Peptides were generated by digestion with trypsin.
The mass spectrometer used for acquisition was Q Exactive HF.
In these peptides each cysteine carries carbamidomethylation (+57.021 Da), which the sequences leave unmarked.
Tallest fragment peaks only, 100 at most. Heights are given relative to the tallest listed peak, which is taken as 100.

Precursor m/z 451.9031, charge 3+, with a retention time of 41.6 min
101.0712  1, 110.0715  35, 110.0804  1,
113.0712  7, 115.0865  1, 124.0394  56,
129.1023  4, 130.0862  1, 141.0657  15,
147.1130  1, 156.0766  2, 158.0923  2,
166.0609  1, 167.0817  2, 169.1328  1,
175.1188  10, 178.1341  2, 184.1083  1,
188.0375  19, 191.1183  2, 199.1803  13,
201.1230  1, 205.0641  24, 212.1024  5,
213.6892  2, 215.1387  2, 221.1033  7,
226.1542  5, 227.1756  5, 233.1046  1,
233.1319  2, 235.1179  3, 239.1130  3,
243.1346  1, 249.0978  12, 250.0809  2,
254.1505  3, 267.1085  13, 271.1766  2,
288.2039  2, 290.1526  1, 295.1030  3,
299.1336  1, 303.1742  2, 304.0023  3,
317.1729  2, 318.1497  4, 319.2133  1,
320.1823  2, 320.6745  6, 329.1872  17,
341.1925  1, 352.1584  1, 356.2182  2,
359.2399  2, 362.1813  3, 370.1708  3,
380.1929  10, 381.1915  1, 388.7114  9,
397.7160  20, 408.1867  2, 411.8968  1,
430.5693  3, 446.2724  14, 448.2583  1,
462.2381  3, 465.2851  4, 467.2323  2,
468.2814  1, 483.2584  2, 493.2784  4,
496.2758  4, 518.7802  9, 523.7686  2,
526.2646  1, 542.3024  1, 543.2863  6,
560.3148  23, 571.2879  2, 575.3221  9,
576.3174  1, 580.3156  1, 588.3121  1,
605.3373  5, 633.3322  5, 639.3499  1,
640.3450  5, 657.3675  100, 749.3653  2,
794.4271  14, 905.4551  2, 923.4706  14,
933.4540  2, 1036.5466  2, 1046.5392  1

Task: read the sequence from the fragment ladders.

In neutral form, the 3+ precursor at m/z 451.9031 has a mass of 1352.687 Da.

The y ladder begins at 19.018 (water plus a proton) and is read from the C-terminus:
y1 175.1188: +156.1010 = R
y2 288.2039: +113.0851 = L/I
y3 359.2399: +71.0360 = A
y4 446.2724: +87.0325 = S
y5 560.3148: +114.0424 = N
y6 657.3675: +97.0527 = P
y7 794.4271: +137.0596 = H
y8 923.4706: +129.0435 = E
y9 1036.5466: +113.0760 = L/I
MH+ minus the last y ion: 317.15 = residues left unassigned

For the b series, read from the N-terminus and start from a proton (1.007):
b2 205.0641: +204.0568 = a gap that could be G + M(+15.99)
b3 318.1497: +113.0856 = L/I

The steps fix (204.0568 Da)LLEHPNSALR, where a mass stands for residues that they leave open. Leu and Ile weigh the same, so both are written L.

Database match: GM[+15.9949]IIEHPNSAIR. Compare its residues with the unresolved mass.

204.0568: GM[+15.9949], 204.057 by calculation
Total: 1352.687 Da calculated, 1352.687 Da from the precursor.

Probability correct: 99%
Interpreted peaks: [(175.1188, "y1 +R"), (288.2039, "y2 +I"), (359.2399, "y3 +A"), (446.2724, "y4 +S"), (560.3148, "y5 +N"), (657.3675, "y6 +P"), (329.1872, "y6++"), (794.4271, "y7 +H"), (397.7160, "y7++"), (923.4706, "y8 +E"), (462.2381, "y8++"), (1036.5466, "y9 +I"), (518.7802, "y9++"), (575.3221, "y10++ +I"), (205.0641, "b2 +GM[+15.9949]"), (318.1497, "b3 +I"), (158.0923, "y1-NH3"), (271.1766, "y2-NH3"), (542.3024, "y5-H2O"), (543.2863, "y5-NH3"), (640.3450, "y6-NH3"), (320.1823, "y6-H2O++"), (320.6745, "y6-NH3++"), (388.7114, "y7-H2O++"), (905.4551, "y8-H2O"), (141.0657, "b2-CH4SO"), (254.1505, "b3-CH4SO"), (496.2758, "b5-CH4SO"), (633.3322, "b6-CH4SO"), (290.1526, "a3"), (430.5693, "precursor-CH4SO+++"), (184.1083, "int. PN-CO"), (199.1803, "int. II-CO"), (212.1024, "int. PN"), (215.1387, "int. IE-CO"), (227.1756, "int. II"), (235.1179, "int. HP"), (239.1130, "int. EH-CO"), (243.1346, "int. IE"), (249.0978, "int. EH-H2O"), (267.1085, "int. EH"), (299.1336, "int. PNS"), (356.2182, "int. IIE"), (362.1813, "int. IEH-H2O"), (370.1708, "int. PNSA"), (380.1929, "int. IEH"), (483.2584, "int. PNSAI"), (493.2784, "int. IIEH"), (110.0715, "Imm-H")]